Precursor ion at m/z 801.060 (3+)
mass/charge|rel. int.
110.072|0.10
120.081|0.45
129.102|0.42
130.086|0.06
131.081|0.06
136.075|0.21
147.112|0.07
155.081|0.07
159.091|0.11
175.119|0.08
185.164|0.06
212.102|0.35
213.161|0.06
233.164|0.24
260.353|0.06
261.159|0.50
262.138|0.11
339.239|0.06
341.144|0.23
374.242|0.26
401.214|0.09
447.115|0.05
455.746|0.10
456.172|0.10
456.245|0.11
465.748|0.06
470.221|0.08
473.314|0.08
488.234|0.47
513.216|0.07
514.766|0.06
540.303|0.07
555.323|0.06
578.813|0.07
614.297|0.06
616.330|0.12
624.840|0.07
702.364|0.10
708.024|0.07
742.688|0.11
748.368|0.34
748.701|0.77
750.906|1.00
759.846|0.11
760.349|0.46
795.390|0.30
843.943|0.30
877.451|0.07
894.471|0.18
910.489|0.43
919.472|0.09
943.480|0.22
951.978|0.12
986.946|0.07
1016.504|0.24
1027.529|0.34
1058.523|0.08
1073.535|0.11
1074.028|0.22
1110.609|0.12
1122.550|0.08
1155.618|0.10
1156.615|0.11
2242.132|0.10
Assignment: GTPNEDTWPGVHSLPHFKPER [0.99]
Mods: none
Chemical formula: C108H157N31O32
Matched intensity: 50%
Cleavages seen: 11 of 20
Source protein: Cyclin-dependent kinase 14 (CDK14, O94921)
Residues: 350-370
Protein's organism: Homo sapiens
Precursor neutral mass: 2400.158 Da
Stretches of unproven order: G1-T2, P9-H12, S13-L14, P15-K18, P19-E20
What each peak is: 110.072 imm. H | 120.081 imm. F | 131.081 a_2 | 159.091 imm. W | 175.119 y_1 | 341.144 internal PNE | 401.214 y_3 | 455.746 y_7++ | 456.172 internal PNED | 456.245 y_7++ iso1 | 748.368 y_19+++ | 748.701 y_19+++ iso1 | 750.906 y_13++ | 795.390 prec-NH3+++ | 843.943 y_14++ | 894.471 y_15++ | 910.489 y_7 | 943.480 y_16-NH3++ | 951.978 y_16++ | 1016.504 y_17++ | 1073.535 y_18++ | 1074.028 y_18++ iso1 | 1110.609 y_9

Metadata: Source species: Homo sapiens. Ion dissociation was performed by HCD.